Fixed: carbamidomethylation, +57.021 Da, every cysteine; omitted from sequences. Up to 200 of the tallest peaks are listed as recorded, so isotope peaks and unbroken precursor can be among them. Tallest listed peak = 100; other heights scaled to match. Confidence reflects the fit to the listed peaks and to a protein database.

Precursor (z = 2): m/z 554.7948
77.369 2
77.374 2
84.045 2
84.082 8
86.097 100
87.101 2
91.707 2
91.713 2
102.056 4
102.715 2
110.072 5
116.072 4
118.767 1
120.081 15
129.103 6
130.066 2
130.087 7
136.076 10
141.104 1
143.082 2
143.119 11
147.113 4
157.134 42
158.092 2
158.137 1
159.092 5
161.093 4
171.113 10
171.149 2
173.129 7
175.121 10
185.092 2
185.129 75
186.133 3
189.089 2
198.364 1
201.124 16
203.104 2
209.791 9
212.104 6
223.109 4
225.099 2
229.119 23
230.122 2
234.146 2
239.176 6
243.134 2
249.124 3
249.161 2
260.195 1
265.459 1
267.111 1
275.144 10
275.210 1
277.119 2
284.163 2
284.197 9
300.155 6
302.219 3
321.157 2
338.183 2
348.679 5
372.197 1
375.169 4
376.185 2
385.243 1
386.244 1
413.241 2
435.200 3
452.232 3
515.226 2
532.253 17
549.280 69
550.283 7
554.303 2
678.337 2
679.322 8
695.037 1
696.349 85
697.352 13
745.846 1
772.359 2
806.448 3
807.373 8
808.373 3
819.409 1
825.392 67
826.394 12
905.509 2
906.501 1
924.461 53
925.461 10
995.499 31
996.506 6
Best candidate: IAVEFPNYR (99%)
Theoretical neutral mass: 1107.5713 Da
Matched intensity: 84%
Bonds covered: 7 of 8
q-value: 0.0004
Order taken from the database: P6-N7
Interpreted peaks:
ion	m/z
E-H2O immonium	84.05
L/I immonium	86.10
L/I immonium M+1	87.10
E immonium	102.06
F immonium	120.08
Y immonium	136.08
internal-AV-CO	143.12
a2	157.13
y1-NH3	158.09
a2 M+1	158.14
internal-AV	171.11
y1	175.12
b2	185.13
b2 M+1	186.13
internal-VE-CO	201.12
internal-PN	212.10
internal-VE	229.12
internal-VE M+1	230.12
internal-EF-CO	249.12
y4^2	275.14
internal-EF	277.12
b3	284.20
internal-AVE	300.16
y2-NH3	321.16
y2	338.18
y5^2	348.68
internal-PNY	375.17
internal-VEF	376.19
a4	385.24
b4	413.24
y3-NH3	435.20
y4-NH3	532.25
y4	549.28
y4 M+1	550.28
y5-NH3	679.32
y5	696.35
y5 M+1	697.35
y6	825.39
y6 M+1	826.39
y7	924.46
y7 M+1	925.46
y8	995.50
y8 M+1	996.51

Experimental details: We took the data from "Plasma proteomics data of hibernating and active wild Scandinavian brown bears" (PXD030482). Source organism: Ursus arctos arctos. Plasma proteomics of wild subadult Scandinavian brown bears sampled during hibernation (winter) and in the active state (summer). Paired winter and summer samples from the same bears allow identification of proteins linked to hibernation physiology. Sample details: material: blood plasma (EDTA); extract: 50K MWCO filter permeate. Protease for the digest: trypsin. The instrument in this experiment was Q Exactive HF; ions were fragmented by HCD.